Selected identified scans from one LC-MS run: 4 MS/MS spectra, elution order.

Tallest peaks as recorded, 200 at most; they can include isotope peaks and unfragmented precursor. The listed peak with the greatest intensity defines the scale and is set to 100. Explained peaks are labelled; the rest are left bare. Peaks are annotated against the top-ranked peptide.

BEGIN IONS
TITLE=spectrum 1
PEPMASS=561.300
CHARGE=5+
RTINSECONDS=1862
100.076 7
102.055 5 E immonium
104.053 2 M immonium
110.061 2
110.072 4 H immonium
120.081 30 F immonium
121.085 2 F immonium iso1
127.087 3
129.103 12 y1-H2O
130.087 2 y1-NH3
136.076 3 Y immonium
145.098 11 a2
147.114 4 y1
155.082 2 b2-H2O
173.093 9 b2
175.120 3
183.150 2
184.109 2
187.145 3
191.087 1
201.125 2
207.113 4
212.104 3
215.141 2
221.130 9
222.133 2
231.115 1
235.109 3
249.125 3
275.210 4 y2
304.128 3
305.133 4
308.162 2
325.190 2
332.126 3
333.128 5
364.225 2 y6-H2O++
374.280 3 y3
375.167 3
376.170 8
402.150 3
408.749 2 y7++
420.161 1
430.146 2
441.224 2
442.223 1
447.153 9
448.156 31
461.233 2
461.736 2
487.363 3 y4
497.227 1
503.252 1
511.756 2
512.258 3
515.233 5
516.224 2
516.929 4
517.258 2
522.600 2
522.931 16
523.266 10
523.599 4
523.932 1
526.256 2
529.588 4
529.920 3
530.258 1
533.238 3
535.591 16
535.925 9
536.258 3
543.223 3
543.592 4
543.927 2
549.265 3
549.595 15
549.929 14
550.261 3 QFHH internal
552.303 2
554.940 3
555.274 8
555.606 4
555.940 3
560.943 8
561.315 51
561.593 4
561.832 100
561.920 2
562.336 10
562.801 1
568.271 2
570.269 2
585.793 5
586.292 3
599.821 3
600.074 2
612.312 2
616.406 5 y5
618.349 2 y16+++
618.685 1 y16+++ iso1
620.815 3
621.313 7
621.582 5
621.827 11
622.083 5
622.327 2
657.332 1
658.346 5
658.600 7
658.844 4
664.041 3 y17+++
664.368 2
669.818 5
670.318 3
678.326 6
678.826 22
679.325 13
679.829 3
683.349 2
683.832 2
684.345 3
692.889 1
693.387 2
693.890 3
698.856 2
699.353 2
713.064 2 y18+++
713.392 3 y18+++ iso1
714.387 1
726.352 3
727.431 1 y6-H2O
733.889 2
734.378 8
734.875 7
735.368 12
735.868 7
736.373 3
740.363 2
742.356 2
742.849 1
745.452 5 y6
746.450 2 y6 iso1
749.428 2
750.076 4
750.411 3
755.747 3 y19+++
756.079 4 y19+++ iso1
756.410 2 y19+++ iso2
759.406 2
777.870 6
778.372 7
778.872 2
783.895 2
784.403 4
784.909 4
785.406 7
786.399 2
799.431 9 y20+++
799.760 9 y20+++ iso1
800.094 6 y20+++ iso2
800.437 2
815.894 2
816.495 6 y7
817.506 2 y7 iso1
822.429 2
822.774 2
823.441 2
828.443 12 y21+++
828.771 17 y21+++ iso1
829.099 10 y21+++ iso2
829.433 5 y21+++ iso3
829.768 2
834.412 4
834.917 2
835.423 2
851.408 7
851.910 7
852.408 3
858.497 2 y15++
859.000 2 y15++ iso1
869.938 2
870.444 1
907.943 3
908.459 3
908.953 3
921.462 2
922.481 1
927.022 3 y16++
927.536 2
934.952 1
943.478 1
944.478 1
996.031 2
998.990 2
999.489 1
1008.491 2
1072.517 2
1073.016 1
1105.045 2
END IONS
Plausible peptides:
1. ATFSMQFHHYERVPAALAEELVKK - 0.99
Bonds covered: 15 of 23 | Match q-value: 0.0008
Probable co-eluting peptide: NPLDAFTHTLEHER (3+, m/z 560.61): y1 175.120, b2 212.104, b3 325.190, y3 441.224, y4 570.269, y5 683.349, y6 784.403, y7 921.462

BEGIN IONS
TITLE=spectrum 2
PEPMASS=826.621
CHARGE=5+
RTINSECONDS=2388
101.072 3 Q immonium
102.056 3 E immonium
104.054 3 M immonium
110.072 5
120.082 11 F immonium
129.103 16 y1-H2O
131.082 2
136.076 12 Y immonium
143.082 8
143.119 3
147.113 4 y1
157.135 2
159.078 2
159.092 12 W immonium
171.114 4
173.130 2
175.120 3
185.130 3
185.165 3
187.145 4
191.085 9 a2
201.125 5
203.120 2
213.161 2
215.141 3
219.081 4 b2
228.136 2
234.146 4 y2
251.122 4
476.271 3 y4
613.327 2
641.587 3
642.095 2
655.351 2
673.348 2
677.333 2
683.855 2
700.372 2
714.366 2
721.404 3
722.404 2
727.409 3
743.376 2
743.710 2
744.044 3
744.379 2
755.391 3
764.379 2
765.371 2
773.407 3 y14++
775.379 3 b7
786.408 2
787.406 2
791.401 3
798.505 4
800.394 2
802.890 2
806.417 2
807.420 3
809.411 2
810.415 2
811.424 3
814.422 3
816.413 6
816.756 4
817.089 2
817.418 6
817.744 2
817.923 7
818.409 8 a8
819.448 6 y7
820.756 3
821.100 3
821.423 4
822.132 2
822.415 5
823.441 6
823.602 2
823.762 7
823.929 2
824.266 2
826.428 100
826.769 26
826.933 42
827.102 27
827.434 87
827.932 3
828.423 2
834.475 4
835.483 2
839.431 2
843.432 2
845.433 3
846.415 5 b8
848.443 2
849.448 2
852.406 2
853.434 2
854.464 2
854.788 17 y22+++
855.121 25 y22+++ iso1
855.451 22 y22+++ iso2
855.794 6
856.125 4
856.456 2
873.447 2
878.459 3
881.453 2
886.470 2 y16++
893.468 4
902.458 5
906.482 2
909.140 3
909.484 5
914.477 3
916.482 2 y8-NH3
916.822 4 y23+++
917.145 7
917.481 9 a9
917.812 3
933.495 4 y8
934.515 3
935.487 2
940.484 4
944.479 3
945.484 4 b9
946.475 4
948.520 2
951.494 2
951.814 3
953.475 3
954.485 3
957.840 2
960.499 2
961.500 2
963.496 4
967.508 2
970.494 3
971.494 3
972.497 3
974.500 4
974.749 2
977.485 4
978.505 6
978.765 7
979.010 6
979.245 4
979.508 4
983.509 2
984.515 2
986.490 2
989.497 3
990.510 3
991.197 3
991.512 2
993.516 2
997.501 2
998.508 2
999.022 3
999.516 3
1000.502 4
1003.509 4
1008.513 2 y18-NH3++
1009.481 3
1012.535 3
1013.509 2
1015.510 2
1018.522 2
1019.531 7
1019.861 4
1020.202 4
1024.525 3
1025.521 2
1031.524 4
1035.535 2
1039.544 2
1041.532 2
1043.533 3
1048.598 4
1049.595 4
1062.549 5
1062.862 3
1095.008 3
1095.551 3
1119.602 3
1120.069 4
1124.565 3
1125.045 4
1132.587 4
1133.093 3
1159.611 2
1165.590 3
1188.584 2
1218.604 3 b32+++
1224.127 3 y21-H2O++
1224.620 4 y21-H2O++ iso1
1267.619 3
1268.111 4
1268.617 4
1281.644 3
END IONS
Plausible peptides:
1. SMEEGKLAVESGYWPLYRFNPELADQGKNPFVLESK - 0.90
Bonds covered: 13 of 35 | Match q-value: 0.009

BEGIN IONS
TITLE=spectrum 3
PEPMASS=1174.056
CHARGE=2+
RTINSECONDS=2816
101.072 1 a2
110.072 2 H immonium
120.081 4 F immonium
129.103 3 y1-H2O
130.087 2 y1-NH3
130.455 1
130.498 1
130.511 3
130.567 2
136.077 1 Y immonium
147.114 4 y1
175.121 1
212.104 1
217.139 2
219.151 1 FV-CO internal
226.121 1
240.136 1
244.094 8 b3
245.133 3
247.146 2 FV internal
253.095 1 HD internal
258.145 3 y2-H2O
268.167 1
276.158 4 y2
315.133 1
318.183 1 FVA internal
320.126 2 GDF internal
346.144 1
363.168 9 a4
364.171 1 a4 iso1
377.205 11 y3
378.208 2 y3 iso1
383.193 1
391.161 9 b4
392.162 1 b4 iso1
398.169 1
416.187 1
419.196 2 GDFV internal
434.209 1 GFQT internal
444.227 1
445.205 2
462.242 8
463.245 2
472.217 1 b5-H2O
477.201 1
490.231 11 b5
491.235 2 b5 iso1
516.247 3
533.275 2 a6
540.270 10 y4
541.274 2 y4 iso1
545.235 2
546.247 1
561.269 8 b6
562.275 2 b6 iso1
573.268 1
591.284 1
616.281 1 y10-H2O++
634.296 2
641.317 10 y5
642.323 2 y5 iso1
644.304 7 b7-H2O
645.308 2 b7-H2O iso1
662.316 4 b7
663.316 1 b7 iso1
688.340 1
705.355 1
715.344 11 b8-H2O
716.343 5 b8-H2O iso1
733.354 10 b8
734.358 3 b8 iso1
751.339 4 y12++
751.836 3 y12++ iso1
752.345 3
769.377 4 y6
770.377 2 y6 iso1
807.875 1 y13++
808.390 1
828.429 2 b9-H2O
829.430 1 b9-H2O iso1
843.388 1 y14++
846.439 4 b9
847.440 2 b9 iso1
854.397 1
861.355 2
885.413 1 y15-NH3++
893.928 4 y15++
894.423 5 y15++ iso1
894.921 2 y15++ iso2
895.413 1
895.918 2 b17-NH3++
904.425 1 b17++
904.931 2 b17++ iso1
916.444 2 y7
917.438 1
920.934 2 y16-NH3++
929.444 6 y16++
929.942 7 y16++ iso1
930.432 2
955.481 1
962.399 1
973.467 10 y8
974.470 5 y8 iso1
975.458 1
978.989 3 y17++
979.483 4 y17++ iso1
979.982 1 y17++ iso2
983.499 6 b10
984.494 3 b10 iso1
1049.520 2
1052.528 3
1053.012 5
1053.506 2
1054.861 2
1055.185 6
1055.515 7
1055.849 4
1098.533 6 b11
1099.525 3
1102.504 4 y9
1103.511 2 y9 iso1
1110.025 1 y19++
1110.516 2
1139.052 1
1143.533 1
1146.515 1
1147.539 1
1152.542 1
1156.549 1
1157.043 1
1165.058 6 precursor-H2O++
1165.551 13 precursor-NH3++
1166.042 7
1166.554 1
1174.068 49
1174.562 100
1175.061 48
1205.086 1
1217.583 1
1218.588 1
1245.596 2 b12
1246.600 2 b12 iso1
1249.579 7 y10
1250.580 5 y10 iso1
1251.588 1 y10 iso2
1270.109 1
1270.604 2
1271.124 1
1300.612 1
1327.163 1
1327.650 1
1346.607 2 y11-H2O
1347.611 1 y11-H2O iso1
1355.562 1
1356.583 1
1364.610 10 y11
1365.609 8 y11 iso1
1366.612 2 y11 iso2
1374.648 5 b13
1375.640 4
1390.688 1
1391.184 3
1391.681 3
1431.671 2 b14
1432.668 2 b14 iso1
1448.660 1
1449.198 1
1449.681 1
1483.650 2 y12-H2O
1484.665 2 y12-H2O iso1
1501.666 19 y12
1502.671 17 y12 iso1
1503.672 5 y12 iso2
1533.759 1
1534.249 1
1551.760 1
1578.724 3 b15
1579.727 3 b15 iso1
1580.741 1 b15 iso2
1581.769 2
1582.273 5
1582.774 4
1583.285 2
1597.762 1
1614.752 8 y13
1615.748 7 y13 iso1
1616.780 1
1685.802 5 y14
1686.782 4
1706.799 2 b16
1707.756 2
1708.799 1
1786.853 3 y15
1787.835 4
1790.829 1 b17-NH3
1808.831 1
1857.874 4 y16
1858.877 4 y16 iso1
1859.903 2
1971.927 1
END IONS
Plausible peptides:
1. AGDFVATAIHDFEGFQTYTEK - 0.99
Bonds covered: 19 of 20 | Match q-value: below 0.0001

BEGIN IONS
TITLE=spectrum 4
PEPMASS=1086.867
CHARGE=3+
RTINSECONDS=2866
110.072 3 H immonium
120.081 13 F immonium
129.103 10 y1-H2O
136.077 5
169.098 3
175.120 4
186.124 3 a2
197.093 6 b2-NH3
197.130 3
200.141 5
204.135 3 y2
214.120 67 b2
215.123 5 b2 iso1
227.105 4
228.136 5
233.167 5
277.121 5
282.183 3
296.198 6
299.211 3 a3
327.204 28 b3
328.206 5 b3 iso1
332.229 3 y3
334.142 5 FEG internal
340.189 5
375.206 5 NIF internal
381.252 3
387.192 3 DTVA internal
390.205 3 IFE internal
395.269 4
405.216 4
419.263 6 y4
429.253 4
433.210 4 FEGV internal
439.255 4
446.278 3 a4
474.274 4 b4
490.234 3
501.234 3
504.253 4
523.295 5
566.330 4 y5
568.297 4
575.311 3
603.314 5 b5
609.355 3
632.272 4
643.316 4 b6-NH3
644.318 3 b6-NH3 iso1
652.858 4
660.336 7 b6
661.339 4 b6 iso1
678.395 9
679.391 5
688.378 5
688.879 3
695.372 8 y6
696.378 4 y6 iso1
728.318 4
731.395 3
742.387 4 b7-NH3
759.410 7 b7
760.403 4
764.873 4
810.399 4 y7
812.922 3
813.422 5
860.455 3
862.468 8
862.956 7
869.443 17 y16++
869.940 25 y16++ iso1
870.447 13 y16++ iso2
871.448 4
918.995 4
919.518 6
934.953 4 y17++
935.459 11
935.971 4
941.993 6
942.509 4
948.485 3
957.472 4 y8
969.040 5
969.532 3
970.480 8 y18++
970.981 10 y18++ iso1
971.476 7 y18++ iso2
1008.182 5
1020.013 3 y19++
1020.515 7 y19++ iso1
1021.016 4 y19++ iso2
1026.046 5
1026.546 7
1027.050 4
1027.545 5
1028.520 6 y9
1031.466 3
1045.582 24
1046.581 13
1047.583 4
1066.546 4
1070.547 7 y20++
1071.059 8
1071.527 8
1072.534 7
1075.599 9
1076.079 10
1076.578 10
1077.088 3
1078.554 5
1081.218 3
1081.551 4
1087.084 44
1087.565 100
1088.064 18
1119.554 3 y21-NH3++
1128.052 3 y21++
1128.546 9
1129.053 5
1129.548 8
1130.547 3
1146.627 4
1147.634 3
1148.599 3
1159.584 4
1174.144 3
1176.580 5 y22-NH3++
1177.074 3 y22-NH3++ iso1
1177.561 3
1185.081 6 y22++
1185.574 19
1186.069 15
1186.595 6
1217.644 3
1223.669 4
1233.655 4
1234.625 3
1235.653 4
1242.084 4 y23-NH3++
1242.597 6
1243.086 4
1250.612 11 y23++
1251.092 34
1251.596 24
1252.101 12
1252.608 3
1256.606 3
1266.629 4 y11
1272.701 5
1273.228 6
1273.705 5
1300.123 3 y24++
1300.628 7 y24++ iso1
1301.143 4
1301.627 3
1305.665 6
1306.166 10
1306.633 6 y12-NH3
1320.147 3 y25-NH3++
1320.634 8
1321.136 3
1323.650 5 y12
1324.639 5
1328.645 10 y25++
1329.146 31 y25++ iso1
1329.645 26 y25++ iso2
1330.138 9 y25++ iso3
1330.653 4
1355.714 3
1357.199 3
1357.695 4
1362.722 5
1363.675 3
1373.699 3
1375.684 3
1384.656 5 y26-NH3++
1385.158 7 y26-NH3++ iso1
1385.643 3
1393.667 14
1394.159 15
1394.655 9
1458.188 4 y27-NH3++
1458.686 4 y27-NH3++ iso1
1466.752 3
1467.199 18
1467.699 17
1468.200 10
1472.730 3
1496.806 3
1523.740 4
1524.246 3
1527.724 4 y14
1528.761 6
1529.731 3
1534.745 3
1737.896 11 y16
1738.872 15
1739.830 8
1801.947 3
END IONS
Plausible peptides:
1. VNIFEGVMNDTVAMPLGFGHTAFDEFSKGK - 0.99
Bonds covered: 24 of 29 | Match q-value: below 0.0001

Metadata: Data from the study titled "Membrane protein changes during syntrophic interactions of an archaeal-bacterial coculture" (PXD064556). Species in the dataset: Nitratidesulfovibrio vulgaris str. Hildenborough and Methanococcus maripaludis S2. The study examines how membrane proteins change when the methanogenic archaeon Methanococcus maripaludis grows in syntrophic coculture with the bacterium Desulfovibrio vulgaris. Monocultures of each partner and cocultures were grown anaerobically in CCMA medium to stationary phase, in 5 biological replicates each, and analysed by label-free proteomics. Sample conditions: material: whole cells; medium: CCMA medium, anaerobic, 37 °C; time: stationary phase. Proteins were proteolysed with trypsin. The mass spectrometer used was Orbitrap Exploris 480, with HCD as the fragmentation method.